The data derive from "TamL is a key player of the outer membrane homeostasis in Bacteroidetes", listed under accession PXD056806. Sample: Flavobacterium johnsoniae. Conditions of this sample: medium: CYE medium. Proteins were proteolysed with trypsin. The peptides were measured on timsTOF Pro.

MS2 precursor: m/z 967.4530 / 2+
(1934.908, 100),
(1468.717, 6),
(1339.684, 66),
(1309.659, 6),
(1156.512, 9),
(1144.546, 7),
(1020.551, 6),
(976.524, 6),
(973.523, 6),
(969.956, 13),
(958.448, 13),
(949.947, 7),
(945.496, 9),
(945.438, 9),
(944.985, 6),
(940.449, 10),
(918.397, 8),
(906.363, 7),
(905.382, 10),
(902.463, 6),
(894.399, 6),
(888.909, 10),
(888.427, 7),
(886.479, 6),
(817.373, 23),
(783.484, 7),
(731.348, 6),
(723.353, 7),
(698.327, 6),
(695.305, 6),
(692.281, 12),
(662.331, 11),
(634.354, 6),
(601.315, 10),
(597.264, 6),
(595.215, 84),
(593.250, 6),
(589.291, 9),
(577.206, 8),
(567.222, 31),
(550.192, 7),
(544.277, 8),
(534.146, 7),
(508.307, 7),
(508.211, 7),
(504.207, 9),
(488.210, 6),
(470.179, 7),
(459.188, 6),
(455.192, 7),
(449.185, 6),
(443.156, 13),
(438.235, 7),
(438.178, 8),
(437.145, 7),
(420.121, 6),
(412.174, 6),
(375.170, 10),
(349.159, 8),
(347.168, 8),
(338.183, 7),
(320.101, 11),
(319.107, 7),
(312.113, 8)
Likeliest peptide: ASC(cam)FEPVNVLSEYQYK
Estimated probability: 99%
Molecular formula: C87H128N20O28S
Theoretical neutral mass: 1932.8928 Da
Error: -0.7 ppm
Intensity explained: 37%
Protein's organism: Flavobacterium johnsoniae
Precursor neutral mass: 1932.891 Da
Matched peaks: y3 at 438.24, y6 at 817.37, y11 at 1339.68, y12 at 1468.72, y14(2+) at 888.43, b3 at 319.11, b5 at 595.22, b6 at 692.28, b8 at 905.38, b5-H2O at 577.21, a5 at 567.22, precursor-H2O(2+) at 958.45, YQY internal at 455.19